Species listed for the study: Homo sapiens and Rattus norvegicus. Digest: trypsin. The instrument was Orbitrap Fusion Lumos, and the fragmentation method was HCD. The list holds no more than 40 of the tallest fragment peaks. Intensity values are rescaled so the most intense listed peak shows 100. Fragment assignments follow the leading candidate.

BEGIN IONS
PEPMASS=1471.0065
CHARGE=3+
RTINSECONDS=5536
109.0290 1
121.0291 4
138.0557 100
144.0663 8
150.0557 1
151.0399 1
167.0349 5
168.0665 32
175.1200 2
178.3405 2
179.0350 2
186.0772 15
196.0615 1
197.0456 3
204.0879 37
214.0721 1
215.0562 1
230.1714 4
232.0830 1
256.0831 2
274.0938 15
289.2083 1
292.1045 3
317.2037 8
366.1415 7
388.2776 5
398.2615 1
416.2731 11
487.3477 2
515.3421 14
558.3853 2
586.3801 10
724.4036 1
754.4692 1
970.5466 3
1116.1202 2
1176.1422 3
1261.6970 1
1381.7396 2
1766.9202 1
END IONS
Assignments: no ion series assigned
Best match: no reliable match
Measured neutral mass: 4409.998 Da